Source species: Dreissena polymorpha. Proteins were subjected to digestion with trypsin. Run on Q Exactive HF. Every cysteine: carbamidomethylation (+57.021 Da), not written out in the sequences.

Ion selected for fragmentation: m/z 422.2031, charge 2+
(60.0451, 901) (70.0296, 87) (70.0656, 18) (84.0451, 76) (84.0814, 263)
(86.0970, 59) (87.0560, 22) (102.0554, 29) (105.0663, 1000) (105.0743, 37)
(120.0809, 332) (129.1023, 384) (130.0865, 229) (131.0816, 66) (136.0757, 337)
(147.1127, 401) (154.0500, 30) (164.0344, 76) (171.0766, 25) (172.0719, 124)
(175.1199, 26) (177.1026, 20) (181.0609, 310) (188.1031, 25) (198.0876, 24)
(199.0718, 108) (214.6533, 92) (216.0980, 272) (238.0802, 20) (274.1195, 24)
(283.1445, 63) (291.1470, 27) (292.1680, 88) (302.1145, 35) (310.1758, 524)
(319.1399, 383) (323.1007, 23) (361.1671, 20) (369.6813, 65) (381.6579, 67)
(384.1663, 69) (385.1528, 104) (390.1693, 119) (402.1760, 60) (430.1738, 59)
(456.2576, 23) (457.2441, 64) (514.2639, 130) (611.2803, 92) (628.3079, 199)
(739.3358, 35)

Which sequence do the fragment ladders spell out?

The neutral mass is 842.392 Da for the 2+ precursor at m/z 422.2031.

y ladder (C-terminus first), start = water + proton (19.018):
y1 147.1127: +128.0949 = K
y2 310.1758: +163.0631 = Y
y3 457.2441: +147.0683 = F
y4 514.2639: +57.0198 = G
y5 628.3079: +114.0440 = N
Step from the final y ion to the whole peptide (MH+): 215.09 = maybe N + T, or Q + S; order not shown

That gives <gap 215.09>NGFYK; these steps do not settle the rest.

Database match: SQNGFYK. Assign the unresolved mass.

- SQ: calculated 215.091, observed 215.09
Peptide mass: 842.392 Da (calculated).

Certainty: firm
Fragment assignments: 147.11 [y1 +K] | 310.18 [y2 +Y] | 457.24 [y3 +F] | 514.26 [y4 +G] | 628.31 [y5 +N] | 216.10 [b2 +SQ] | 129.10 [y1-H2O] | 130.09 [y1-NH3] | 292.17 [y2-H2O] | 611.28 [y5-NH3] | 739.34 [y6-NH3] | 198.09 [b2-H2O] | 199.07 [b2-NH3] | 60.05 [a1] | 188.10 [a2] | 172.07 [int. NG] | 319.14 [int. NGF] | 84.05 [Imm-Q-NH3] | 84.08 [Imm-K-NH3] | 87.06 [Imm-N] | 120.08 [Imm-F] | 136.08 [Imm-Y]